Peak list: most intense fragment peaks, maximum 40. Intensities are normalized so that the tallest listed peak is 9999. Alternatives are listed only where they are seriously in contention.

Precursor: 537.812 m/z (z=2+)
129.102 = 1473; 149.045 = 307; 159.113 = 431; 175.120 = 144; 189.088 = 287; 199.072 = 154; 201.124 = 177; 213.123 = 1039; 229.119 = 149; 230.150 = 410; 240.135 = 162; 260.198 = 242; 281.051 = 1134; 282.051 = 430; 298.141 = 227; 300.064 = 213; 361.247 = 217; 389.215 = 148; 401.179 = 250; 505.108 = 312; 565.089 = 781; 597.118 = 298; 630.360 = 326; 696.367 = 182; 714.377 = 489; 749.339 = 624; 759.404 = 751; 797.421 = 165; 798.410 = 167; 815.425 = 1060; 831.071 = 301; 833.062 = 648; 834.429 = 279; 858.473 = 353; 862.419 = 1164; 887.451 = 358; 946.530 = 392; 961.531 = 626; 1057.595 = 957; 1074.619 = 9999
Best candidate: KEQQTVTKL [high, 90%]
Molecular formula: C46H83N13O16 | Calculated mass: 1073.6081 Da | Explained intensity: 48% | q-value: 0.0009 | Neutral mass: 1073.609 Da | Order taken from the database: E2-V6, K8-L9
Ions assigned:
a2 230.150
b2-H2O 240.135
y2 260.198
y3 361.247
b6-H2O 696.367
b6 714.377
b7-H2O 797.421
b7-NH3 798.410
b7 815.425
y8 946.530
prec 1074.619

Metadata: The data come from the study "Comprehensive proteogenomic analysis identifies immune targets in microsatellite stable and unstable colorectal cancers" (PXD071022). Sample: Homo sapiens. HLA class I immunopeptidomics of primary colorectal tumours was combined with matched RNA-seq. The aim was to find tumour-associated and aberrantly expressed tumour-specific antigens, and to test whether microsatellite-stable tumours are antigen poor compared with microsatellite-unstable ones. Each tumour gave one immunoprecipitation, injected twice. Sample details: material: primary tumor tissue (colon); clinical group: colorectal adenocarcinoma; extract: HLA class I peptides (W6/32 immunoprecipitation). There was no protease digestion in this experiment. The mass spectrometer was Orbitrap Ascend.